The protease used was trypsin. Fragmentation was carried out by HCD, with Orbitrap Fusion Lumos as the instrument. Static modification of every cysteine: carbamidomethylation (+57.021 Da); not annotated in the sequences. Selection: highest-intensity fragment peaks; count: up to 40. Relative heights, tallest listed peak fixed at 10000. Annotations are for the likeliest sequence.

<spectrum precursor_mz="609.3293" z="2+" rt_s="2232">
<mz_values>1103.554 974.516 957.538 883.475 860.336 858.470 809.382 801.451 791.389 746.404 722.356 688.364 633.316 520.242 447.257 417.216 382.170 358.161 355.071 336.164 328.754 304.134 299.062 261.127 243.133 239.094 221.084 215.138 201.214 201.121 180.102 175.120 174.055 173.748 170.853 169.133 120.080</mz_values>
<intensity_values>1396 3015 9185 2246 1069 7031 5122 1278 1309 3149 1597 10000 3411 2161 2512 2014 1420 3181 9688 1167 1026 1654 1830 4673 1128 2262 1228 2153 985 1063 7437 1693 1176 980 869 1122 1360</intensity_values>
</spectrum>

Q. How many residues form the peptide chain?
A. Its length is 11 residues.

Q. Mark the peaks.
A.
y1 175.120
b2 261.127
M[Oxidation]VG internal 304.134
b4 417.216
y6 688.364
y7 801.451
y8 858.470
y9 957.538

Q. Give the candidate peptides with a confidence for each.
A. {"IM[Oxidation]VGLPSIESR": "99%"}
Further peaks fit a co-eluting peptide: LEDILLETDR (2+), giving b2 243.133, b3 358.161, y6 746.404, y8 974.516, y9 1103.554